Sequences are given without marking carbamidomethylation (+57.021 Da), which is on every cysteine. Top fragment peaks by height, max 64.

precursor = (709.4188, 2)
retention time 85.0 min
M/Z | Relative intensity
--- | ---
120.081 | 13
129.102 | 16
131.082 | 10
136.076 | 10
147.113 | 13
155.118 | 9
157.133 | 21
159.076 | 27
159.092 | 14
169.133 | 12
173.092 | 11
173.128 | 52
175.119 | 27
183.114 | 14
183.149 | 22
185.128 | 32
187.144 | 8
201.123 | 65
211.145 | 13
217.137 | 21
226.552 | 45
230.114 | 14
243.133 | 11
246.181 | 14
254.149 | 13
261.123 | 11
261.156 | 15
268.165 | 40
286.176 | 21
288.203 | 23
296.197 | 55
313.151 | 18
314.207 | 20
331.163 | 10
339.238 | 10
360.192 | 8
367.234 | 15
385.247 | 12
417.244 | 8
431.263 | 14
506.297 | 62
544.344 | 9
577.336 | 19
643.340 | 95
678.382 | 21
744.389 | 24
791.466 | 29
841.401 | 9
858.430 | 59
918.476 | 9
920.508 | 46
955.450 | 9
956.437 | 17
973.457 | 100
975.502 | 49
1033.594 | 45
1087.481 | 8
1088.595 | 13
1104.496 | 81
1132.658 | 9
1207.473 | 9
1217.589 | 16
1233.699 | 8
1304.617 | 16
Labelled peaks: y1 147.11, y2 246.18, y4 506.30, y5 577.34, y6 678.38, y7 791.47, y8 920.51, y9 1033.59, y10 1132.66, y11 1233.70, b2 185.13, b3 286.18, b4 385.25, y1-H2O 129.10, b3-H2O 268.17, b4-H2O 367.23, a2 157.13, int TVL-H2O 296.20, int TVL 314.21, int PYV 360.19, immonium Y 136.08
Proposed peptides:
1) IATVLELTAPYVK, probability 0.99
PTMs: none; Chemical formula: C67H112N14O19; Error: +0.2 ppm; Matched intensity: 33%; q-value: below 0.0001; From protein: Ribosomal RNA small subunit methyltransferase G (rsmG, H9UF05); Organism: Fervidobacterium pennivorans; Observed mass: 1416.823 Da; Order not shown by the fragments: I1-A2, P10-Y11
Probable second peptide in the scan: SAATLGGWMLGINK, charge 2, m/z 709.88; its peaks: b2 159.08, b3 230.11, y2 261.16, b4 331.16, y4 431.26, y5 544.34, y9 975.50, y10 1088.60

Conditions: Taxonomy: Fervidobacterium pennivorans DSM 9078. Proteins were digested with trypsin. The spectra were recorded on Orbitrap Exploris 480.